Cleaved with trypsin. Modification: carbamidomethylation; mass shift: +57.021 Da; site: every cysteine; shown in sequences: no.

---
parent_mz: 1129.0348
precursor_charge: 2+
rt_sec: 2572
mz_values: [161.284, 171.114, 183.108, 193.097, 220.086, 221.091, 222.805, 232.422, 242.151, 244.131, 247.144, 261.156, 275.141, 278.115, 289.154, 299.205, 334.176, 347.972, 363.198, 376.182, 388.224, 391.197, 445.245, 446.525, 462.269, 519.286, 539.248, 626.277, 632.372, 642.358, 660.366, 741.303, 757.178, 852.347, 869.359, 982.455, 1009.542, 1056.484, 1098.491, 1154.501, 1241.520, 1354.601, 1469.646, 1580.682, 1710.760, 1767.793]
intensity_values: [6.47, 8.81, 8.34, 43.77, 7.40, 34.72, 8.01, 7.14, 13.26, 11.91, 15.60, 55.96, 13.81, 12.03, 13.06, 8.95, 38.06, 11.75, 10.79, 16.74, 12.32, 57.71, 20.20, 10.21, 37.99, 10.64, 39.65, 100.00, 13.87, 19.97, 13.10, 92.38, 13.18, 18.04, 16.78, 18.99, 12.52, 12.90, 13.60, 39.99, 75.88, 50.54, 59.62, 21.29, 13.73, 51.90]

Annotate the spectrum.
  261.156 y2
  376.182 y3
  539.248 y4
  626.277 y5
  741.303 y6
  869.359 y7
  982.455 y8
  1154.501 y10
  1241.520 y11
  1354.601 y12
  1469.646 y13
  1710.760 y15
  1767.793 y16
  221.091 b2
  334.176 b3
  391.197 b4
  660.366 b7
  244.131 y2-NH3
  852.347 y7-NH3
  1580.682 y14-NH3
  642.358 b7-H2O
  193.097 a2
  363.198 a4
  632.372 a7
  171.114 internal LG
  242.151 internal LQ

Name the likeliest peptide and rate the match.
1. GYLGVGLQDLSGDLQN[+0.9840]SYDNK: firm

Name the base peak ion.
That peak, m/z 626.277, is y5: the last 5 residues (SYDNK), charge 1+.